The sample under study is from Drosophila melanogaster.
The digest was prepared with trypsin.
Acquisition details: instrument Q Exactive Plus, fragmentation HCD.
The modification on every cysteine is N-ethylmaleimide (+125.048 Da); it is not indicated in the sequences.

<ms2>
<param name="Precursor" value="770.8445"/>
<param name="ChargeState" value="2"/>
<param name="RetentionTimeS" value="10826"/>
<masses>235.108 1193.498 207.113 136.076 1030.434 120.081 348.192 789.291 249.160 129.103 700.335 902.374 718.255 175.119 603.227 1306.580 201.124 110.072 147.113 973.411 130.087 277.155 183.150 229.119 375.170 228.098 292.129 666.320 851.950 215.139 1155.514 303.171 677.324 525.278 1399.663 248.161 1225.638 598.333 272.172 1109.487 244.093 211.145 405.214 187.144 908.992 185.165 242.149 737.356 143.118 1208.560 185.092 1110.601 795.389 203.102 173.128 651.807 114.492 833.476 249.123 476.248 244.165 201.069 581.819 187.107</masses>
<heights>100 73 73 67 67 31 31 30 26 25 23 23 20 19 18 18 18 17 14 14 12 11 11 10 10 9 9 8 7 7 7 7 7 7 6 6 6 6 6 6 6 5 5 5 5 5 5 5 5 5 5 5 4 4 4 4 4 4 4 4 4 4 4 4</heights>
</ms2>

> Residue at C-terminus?
It is lysine (K).

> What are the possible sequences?
1. AYIYGALADCCK (prob. 99%)

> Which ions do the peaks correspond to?
y1+ = 147.113, y2+ = 375.170, y3+ = 603.227, y4+ = 718.255, y5+ = 789.291, y6+ = 902.374, y7+ = 973.411, y8+ = 1030.434, y9+ = 1193.498, y10+ = 1306.580, b2+ = 235.108, b3+ = 348.192, y1-H2O+ = 129.103, y1-NH3+ = 130.087, a2+ = 207.113, internal-GAL = 242.149, internal-YI-CO = 249.160, internal-YI = 277.155, internal-YGA = 292.129, internal-IYGA = 405.214, imm(Y) = 136.076

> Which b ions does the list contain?
b2 and b3.

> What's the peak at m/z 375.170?
For m/z 375.170, the assignment is y2+: the last 2 residues (CK), charge 1+.

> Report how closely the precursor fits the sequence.
Using the theoretical m/z of 770.8442, one obtains an error of +0.4 ppm.